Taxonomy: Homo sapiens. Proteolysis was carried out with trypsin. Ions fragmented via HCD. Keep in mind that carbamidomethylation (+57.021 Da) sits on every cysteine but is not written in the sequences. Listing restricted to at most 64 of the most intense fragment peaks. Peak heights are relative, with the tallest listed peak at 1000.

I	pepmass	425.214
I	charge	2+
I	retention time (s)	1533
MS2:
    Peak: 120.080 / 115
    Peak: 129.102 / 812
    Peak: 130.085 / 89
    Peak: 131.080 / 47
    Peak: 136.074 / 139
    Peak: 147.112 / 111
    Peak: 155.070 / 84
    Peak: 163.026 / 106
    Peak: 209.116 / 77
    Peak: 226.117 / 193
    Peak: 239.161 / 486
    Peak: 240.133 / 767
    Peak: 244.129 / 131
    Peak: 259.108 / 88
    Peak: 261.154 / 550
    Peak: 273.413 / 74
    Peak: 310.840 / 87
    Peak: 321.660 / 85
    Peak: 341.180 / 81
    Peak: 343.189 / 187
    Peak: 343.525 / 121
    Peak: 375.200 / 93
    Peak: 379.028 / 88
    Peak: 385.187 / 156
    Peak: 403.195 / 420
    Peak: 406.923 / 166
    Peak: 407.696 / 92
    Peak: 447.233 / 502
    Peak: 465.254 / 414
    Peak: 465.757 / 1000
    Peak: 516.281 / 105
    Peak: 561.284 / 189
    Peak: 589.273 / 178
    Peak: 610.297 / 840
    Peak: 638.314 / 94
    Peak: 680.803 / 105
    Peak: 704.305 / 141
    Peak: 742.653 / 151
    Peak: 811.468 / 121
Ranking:
  (-17.03)-QKYWNK (0.95)
Modifications: cyclisation to pyroglutamate on the N-terminus
Molecular formula: C41H56N10O10
Explained intensity: 52%
Taxon: Homo sapiens
Order not shown by the fragments: Q1-K2
Annotation: 147.112 y(1), 261.154 y(2), 447.233 y(3), 610.297 y(4), 240.133 b(2), 403.195 b(3), 589.273 b(4), 129.102 y(1)-H2O, 130.085 y(1)-NH3, 244.129 y(2)-NH3, 385.187 b(3)-H2O, 375.200 a(3), 136.074 Y immonium